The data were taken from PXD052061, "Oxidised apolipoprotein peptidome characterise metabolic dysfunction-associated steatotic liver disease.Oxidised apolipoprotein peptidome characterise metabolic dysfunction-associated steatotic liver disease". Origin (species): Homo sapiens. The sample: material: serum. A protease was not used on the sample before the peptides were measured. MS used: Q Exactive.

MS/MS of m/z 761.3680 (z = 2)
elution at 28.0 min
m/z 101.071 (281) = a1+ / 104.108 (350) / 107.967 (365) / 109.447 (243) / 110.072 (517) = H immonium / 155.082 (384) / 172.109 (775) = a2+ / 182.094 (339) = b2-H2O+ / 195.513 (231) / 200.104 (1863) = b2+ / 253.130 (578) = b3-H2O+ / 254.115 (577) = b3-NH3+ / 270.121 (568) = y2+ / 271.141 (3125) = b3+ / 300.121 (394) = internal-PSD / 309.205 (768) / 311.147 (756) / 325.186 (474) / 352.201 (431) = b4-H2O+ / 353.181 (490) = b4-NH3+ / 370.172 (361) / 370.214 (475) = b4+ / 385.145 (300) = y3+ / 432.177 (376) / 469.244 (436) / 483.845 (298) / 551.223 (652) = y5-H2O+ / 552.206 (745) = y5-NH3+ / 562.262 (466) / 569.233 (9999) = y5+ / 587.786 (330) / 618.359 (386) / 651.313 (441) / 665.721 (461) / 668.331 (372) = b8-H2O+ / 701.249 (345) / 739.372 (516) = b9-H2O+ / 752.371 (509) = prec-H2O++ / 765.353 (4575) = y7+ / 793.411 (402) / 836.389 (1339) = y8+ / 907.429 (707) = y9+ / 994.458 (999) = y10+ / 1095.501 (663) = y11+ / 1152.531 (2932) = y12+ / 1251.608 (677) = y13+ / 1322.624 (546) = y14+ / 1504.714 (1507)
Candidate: QAAVGTSAAPVPSDNH (very strong, 99%)
Modifications: none; Elemental formula: C63H100N20O24; Calculated mass: 1520.7219 Da; Intensity explained: 79%; Observed mass: 1520.721 Da